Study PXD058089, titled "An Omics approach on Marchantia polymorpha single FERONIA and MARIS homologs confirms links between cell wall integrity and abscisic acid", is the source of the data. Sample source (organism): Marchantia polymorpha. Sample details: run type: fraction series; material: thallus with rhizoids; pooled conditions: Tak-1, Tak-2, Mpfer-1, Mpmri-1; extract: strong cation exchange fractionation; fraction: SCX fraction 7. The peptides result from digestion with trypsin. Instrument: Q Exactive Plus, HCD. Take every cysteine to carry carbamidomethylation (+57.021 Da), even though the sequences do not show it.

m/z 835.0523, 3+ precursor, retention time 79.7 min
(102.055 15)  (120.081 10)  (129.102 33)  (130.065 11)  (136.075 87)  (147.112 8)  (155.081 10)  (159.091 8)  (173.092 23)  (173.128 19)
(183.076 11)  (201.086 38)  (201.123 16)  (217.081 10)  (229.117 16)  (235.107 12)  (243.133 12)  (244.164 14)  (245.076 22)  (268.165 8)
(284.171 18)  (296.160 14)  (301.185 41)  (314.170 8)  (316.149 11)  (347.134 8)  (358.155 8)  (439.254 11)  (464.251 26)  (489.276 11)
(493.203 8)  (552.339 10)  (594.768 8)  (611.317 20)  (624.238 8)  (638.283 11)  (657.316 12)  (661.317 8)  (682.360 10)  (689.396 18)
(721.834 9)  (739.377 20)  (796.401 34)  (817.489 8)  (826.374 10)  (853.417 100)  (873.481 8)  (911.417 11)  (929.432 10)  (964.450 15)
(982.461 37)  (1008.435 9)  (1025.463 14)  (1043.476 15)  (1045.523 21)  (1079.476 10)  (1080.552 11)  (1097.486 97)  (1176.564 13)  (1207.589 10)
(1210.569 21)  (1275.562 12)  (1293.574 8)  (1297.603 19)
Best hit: EALEDKGWNYSIDEGGGAFYGPK, 99%
Molecular formula: C113H159N27O38
Calculated monoisotopic mass: 2502.1339 Da
Share of listed intensity explained: 79%
Bond coverage: 17 of 22
Precursor neutral mass: 2502.135 Da
Stretches of unproven order: E1-A2, E4-W8
Peak identities:
(102.055 15) [a1]  (120.081 10) [F immonium]  (129.102 33) [y1-H2O]  (130.065 11) [?]  (136.075 87) [Y immonium]  (147.112 8) [y1]  (155.081 10) [internal GP]  (159.091 8) [W immonium]  (173.092 23) [a2]  (173.128 19) [internal SI-CO]
(183.076 11) [b2-H2O]  (201.086 38) [b2]  (201.123 16) [internal SI]  (217.081 10) [internal ED-CO]  (229.117 16) [internal ID]  (235.107 12) [?]  (243.133 12) [internal LE]  (244.164 14) [y2]  (245.076 22) [internal ED]  (268.165 8) [?]
(284.171 18) [?]  (296.160 14) [b3-H2O]  (301.185 41) [y3]  (314.170 8) [b3]  (316.149 11) [internal SID]  (347.134 8) [?]  (358.155 8) [?]  (439.254 11) [?]  (464.251 26) [y4]  (489.276 11) [?]
(493.203 8) [?]  (552.339 10) [?]  (594.768 8) [b10-H2O++]  (611.317 20) [y5]  (624.238 8) [?]  (638.283 11) [b11-H2O++]  (657.316 12) [?]  (661.317 8) [?]  (682.360 10) [y6]  (689.396 18) [?]
(721.834 9) [y14-H2O++]  (739.377 20) [y7]  (796.401 34) [y8]  (817.489 8) [?]  (826.374 10) [?]  (853.417 100) [y9]  (873.481 8) [?]  (911.417 11) [?]  (929.432 10) [b8]  (964.450 15) [y10-H2O]
(982.461 37) [y10]  (1008.435 9) [?]  (1025.463 14) [b9-H2O]  (1043.476 15) [b9]  (1045.523 21) [?]  (1079.476 10) [y11-H2O]  (1080.552 11) [?]  (1097.486 97) [y11]  (1176.564 13) [?]  (1207.589 10) [?]
(1210.569 21) [y12]  (1275.562 12) [b11-H2O]  (1293.574 8) [b11]  (1297.603 19) [y13]